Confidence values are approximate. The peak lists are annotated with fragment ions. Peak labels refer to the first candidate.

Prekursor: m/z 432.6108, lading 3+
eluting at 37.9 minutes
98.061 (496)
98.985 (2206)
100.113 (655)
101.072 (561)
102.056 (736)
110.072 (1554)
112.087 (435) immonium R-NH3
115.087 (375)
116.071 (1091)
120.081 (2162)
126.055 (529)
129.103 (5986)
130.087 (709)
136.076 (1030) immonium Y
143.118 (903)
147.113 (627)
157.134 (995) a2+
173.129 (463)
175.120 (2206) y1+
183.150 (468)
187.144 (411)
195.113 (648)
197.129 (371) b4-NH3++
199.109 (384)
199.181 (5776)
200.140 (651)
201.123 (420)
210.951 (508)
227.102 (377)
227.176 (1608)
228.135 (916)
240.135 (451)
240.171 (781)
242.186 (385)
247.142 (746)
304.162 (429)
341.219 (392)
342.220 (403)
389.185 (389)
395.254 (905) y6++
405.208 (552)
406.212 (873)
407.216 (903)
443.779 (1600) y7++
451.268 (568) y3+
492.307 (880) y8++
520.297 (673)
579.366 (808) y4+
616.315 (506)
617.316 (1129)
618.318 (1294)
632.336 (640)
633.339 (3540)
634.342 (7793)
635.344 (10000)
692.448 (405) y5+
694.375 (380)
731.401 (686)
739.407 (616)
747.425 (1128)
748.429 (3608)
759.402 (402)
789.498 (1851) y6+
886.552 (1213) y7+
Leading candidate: ALKPPPIKLYR 99%
PTMs: none; Molecular formula: C63H106N16O13; Monoisotopic mass: 1294.8125 Da; Source protein: X-ray repair cross-complementing protein 6 (XRCC6, P12956)

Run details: Species: Homo sapiens. Proteins were separated by SDS-PAGE, and the band at the HDSP molecular weight or the anti-Flag immunoprecipitates were digested in-gel with trypsin. Analysis was nano-LC-MS/MS on a Q Exactive with a Mascot search against UniProt human. Proteins were subjected to digestion with trypsin. Tandem mass spectra were obtained on Q Exactive HF by means of HCD fragmentation.